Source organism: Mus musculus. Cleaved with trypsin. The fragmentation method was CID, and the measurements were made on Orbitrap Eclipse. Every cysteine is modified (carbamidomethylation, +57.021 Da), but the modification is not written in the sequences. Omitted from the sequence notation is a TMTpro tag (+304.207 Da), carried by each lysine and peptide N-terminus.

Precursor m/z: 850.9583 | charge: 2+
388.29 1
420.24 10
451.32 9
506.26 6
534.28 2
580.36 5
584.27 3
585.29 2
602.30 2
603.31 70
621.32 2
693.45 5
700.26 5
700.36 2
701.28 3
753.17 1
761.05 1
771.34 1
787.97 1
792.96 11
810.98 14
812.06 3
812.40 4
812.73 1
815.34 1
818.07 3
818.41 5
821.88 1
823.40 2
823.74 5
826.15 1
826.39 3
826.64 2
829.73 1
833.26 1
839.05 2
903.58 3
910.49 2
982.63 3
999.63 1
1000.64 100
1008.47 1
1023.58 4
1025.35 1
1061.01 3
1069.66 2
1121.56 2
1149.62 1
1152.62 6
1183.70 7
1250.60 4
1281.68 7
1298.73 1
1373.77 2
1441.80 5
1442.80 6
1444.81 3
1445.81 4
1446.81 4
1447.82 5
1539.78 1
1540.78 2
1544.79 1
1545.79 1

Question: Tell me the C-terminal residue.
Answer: Lysine [K].

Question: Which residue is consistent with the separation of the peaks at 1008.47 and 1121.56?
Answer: Gap 113.09: leucine or isoleucine (L/I), residue mass 113.08.

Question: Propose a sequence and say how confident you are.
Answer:
1) DGGS[+79.9663]PPLLEK: 0.99

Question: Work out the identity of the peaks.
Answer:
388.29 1 ?
420.24 10 b1
451.32 9 y1
506.26 6 ?
534.28 2 b3
580.36 5 y2
584.27 3 ?
585.29 2 ?
602.30 2 ?
603.31 70 b4-H3PO4
621.32 2 ?
693.45 5 y3
700.26 5 ?
700.36 2 b5-H3PO4
701.28 3 b4
753.17 1 ?
761.05 1 ?
771.34 1 ?
787.97 1 ?
792.96 11 ?
810.98 14 ?
812.06 3 ?
812.40 4 ?
812.73 1 ?
815.34 1 ?
818.07 3 ?
818.41 5 ?
821.88 1 ?
823.40 2 ?
823.74 5 ?
826.15 1 ?
826.39 3 ?
826.64 2 ?
829.73 1 ?
833.26 1 ?
839.05 2 ?
903.58 3 y5
910.49 2 b7-H3PO4
982.63 3 y6-H2O
999.63 1 ?
1000.64 100 y6
1008.47 1 b7
1023.58 4 b8-H3PO4
1025.35 1 ?
1061.01 3 ?
1069.66 2 y7-H3PO4
1121.56 2 b8
1149.62 1 y7-H2O
1152.62 6 b9-H3PO4
1183.70 7 y9-H3PO4
1250.60 4 b9
1281.68 7 y9
1298.73 1 ?
1373.77 2 ?
1441.80 5 ?
1442.80 6 ?
1444.81 3 ?
1445.81 4 ?
1446.81 4 ?
1447.82 5 ?
1539.78 1 ?
1540.78 2 ?
1544.79 1 ?
1545.79 1 ?

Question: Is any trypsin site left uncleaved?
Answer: The peptide contains none.

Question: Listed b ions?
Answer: b1, b3, b4, b7, b8 and b9.